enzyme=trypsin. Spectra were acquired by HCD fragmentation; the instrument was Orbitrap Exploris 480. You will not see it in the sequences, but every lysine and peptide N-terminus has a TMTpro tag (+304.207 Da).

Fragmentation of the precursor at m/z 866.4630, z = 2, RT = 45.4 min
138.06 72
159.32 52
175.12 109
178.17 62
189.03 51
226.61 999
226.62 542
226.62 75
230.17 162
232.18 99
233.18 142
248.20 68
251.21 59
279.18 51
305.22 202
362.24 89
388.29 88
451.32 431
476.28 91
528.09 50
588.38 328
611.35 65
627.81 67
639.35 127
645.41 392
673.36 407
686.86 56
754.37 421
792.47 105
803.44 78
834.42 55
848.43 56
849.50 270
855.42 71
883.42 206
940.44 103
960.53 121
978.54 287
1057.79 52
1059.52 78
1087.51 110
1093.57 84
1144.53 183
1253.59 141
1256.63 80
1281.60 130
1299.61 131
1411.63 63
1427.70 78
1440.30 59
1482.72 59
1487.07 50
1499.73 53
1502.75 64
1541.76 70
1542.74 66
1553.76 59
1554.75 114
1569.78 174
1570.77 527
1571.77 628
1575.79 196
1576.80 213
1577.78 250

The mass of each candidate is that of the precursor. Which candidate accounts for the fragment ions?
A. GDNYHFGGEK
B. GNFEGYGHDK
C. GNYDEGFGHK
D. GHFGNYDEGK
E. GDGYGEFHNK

C, peptide GNYDEGFGHK. b and y ions that find a matching peak: 5 for A, 5 for B, 17 for C, 3 for D and 7 for E.

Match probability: 0.90
Annotation:
- 305.22: intact tag
- 362.24: b1
- 451.32: y1
- 476.28: b2
- 588.38: y2
- 611.35: a3
- 639.35: b3
- 645.41: y3
- 754.37: b4
- 792.47: y4
- 849.50: y5
- 855.42: a5
- 883.42: b5
- 940.44: b6
- 960.53: y6-H2O
- 978.54: y6
- 1059.52: a7
- 1087.51: b7
- 1093.57: y7
- 1144.53: b8
- 1253.59: a9
- 1256.63: y8
- 1281.60: b9